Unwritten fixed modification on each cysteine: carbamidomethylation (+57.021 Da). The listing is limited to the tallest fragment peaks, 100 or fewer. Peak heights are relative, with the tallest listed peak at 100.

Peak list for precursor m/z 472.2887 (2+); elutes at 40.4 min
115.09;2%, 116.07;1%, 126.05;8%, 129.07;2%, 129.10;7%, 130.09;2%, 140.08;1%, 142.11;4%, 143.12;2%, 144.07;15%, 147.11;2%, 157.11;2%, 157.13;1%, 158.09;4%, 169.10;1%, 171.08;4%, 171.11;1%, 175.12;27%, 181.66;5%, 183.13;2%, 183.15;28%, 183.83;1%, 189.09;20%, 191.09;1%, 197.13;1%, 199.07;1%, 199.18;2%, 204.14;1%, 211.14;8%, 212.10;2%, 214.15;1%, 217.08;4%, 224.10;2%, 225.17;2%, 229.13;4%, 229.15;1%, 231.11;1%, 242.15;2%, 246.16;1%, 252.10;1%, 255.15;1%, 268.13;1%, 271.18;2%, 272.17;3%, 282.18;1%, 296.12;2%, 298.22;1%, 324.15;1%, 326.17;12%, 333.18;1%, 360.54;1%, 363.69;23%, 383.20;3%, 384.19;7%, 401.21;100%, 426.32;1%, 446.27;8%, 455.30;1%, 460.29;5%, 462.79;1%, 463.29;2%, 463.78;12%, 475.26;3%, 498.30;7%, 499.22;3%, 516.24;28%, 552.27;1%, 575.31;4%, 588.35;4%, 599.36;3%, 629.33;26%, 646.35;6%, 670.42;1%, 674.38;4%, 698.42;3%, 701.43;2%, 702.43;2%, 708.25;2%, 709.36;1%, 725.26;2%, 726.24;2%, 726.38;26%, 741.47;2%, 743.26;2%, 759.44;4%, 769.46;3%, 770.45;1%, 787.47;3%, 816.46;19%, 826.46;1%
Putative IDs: {"RILDTVAR": 0.99}
Molecular formula: C40H74N14O12
Monoisotopic mass: 942.5611 Da
Precursor error: +1.9 ppm
Intensity explained: 16%
From protein: Uncharacterized protein Rv2082 (Rv2082, Q10690)
Location: 518-525
Organism: Mycobacterium tuberculosis
Precursor neutral mass: 942.563 Da
Order not fixed by the main ion series: L3-D4
Identified fragments:
- 157.11: y1-H2O
- 158.09: y1-NH3
- 175.12: y1
- 229.13: y2-NH3
- 246.16: y2
- 446.27: y4
- 463.29: p-H2O++
- 463.78: p-NH3++
- 498.30: b4
- 599.36: b5
- 674.38: y6
- 698.42: b6
- 741.47: a7
- 769.46: b7
- 770.45: y7-NH3
- 787.47: y7
Probable co-eluting peptide: DTPLDPER, charge 2, m/z 471.73; its peaks: b2 217.08, y3 401.21, y4 516.24, y5 629.33, y6 726.38

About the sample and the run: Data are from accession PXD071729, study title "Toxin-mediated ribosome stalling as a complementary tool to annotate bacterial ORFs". Species of origin: Mycobacterium tuberculosis H37Rv. The digest was prepared with trypsin. Instrument | Orbitrap Eclipse.